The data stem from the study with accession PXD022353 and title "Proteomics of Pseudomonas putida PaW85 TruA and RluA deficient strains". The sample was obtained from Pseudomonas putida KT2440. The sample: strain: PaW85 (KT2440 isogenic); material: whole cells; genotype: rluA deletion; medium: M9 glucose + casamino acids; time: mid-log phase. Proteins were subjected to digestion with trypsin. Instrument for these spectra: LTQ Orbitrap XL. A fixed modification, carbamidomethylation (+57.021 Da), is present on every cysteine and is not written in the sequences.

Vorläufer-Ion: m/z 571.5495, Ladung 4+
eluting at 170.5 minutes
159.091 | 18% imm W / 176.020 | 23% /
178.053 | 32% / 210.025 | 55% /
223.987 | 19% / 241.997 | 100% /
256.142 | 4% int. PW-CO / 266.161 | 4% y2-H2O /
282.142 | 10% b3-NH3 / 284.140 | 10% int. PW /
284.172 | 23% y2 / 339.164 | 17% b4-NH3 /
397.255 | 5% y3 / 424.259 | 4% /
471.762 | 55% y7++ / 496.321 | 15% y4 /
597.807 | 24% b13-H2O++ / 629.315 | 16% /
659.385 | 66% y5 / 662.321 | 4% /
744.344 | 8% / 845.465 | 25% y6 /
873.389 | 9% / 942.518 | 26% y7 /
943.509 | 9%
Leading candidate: QGLGIGGLKDASDEPWYVLHK (prob. 90%)
Mods: none
Monoisotopic mass: 2282.1695 Da
Precursor error: -0.3 ppm
Share of listed intensity explained: 52%
Cleavages seen: 6 of 20
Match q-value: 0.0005
Protein match: tRNA-specific 2-thiouridylase MnmA (mnmA, Q88FR9)
Measured neutral mass: 2282.169 Da
Order taken from the database: Q1-E14, H20-K21